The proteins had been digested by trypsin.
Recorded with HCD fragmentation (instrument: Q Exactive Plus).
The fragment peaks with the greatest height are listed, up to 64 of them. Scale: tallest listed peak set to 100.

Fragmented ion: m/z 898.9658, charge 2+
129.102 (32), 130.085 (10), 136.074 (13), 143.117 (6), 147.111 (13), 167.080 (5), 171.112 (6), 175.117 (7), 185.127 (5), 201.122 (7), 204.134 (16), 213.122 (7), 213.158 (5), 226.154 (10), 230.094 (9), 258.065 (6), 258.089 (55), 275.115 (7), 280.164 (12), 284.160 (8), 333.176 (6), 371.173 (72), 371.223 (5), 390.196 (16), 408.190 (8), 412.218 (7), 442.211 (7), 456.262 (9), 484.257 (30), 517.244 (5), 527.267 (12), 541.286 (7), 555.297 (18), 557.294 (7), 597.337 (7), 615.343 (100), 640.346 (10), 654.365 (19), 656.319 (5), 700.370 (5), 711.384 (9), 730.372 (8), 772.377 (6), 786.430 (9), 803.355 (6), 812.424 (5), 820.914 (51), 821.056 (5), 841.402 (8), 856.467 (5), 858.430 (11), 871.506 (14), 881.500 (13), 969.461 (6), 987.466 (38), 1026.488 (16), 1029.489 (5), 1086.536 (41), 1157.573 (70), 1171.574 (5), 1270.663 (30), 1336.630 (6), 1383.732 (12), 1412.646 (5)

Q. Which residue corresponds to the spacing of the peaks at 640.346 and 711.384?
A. The spacing comes out at 71.038. That corresponds to alanine (A), residue mass 71.037.

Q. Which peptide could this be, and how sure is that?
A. GVPC(+57.02)LIAVEQDPKGEGK
Estimated probability: 99%

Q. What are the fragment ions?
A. 129.102: a(2) | 130.085: y(1)-NH3 | 143.117: internal AV-CO | 147.111: y(1) | 171.112: internal AV | 185.127: internal IA | 204.134: y(2) | 226.154: a(3) | 230.094: internal PC(+57.02)-CO | 258.089: internal PC(+57.02) | 333.176: y(3) | 371.173: internal PC(+57.02)L | 390.196: y(4) | 412.218: internal PKGE | 484.257: internal PC(+57.02)LI | 527.267: b(5) | 555.297: internal PC(+57.02)LIA | 597.337: y(6)-H2O | 615.343: y(6) | 640.346: b(6) | 654.365: internal PC(+57.02)LIAV | 711.384: b(7) | 730.372: y(7) | 820.914: y(15)++ | 841.402: y(8)-NH3 | 858.430: y(8) | 969.461: y(9)-H2O | 987.466: y(9) | 1086.536: y(10) | 1157.573: y(11) | 1270.663: y(12) | 1383.732: y(13)

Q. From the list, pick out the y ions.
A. y1, y2, y3, y4, y6, y7, y8, y9, y10, y11, y12, y13 and y15.

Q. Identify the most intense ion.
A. m/z 615.343, ion y(6), the last 6 residues (PKGEGK), charge 1+.

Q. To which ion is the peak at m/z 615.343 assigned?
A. The peak at m/z 615.343 belongs to y(6), i.e. the last 6 residues (PKGEGK), charge 1+.

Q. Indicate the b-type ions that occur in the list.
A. b5, b6 and b7.